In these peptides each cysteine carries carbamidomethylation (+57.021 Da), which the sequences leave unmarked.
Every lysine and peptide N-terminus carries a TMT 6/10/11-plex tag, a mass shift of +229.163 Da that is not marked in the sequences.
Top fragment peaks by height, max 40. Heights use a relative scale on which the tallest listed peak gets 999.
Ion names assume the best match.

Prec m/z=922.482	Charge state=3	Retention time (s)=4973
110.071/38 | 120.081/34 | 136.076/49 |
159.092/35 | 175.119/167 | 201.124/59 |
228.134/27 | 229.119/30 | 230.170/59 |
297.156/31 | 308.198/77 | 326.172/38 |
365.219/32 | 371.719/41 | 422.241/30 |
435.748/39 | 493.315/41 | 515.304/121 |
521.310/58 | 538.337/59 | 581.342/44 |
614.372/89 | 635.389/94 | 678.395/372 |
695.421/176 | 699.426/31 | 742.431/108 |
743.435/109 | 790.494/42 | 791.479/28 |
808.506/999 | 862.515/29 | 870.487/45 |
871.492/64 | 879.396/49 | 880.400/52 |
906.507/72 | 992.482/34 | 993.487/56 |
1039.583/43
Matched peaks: 879.396 (y7); 992.482 (y8); 515.304 (b3); 614.372 (b4); 742.431 (b5); 870.487 (b6); 136.076 (imm Y); 230.170 (tag ion); 880.400 (y7 M+1)
Proposed sequence: GIDVQQVSLVINYDLPSNRENY 90%
Modified residues: only the fixed ones
Theoretical neutral mass: 2764.4235 Da
Explained intensity: 17%
Bonds covered: 6 of 21
Peptide ends: one end was not made by the enzyme

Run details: Sample organism: Drosophila melanogaster. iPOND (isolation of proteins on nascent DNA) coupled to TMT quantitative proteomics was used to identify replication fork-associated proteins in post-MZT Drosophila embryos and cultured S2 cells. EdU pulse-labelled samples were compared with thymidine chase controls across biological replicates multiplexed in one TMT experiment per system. Experimental condition: extract: iPOND streptavidin pull-down of EdU-labelled nascent chromatin; multiplexed conditions: EdU pulse and thymidine chase replicates. Digestion enzyme: trypsin. Fragmentation used: HCD.